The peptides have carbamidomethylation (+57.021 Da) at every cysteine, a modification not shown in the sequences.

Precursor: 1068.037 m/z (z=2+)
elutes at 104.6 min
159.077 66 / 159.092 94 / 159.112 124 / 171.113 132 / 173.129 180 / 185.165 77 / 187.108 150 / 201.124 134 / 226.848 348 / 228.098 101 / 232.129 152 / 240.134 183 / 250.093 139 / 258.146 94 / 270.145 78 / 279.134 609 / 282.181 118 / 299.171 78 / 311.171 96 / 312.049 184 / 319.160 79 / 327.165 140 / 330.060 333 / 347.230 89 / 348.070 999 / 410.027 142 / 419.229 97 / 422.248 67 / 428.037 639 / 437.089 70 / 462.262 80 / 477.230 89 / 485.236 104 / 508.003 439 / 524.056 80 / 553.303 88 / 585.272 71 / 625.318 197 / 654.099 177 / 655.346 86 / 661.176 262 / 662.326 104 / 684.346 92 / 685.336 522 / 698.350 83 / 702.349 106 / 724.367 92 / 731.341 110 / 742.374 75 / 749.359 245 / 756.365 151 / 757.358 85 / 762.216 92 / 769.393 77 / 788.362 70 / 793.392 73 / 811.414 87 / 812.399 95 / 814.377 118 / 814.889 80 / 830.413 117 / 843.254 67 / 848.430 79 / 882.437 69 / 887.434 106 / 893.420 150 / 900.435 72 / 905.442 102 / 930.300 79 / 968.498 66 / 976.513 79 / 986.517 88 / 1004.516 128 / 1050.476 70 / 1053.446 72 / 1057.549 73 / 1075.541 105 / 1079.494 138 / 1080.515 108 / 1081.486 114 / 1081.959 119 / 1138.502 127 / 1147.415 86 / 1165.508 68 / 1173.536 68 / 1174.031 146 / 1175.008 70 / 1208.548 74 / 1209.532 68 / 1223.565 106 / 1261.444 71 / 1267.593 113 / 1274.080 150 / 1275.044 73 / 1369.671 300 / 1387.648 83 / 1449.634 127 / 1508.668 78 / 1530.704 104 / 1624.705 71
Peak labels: y2 +VN 232.129, y3 +S 319.160, y5 +SA 477.230, b2 +VS 187.108, b9 848.430, b10 +G 905.442, b11 +V 1004.516, b12 +A 1075.541, b3-H2O 282.181, b7-H2O 702.349, b9-H2O 830.413, b10-H2O 887.434, b12-H2O 1057.549, a2 159.112, a11 976.513
Candidates:
1. VSISTTMGAGVAVDQAGLSASVN (probable)
PTMs: none
Theoretical neutral mass: 2134.0576 Da
Source protein: Large ribosomal subunit protein uL1 (rplA, P0A7L2)
Observed mass: 2134.059 Da
Order taken from the database: V1-S2, I3-A9, V13-L18, S19-A20, V22-N23

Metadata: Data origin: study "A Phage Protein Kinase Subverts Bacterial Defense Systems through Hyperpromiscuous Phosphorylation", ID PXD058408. Origin (species): Escherichia coli. Sample conditions: material: cells. Cleavage enzyme: trypsin. How were the ions fragmented? By HCD.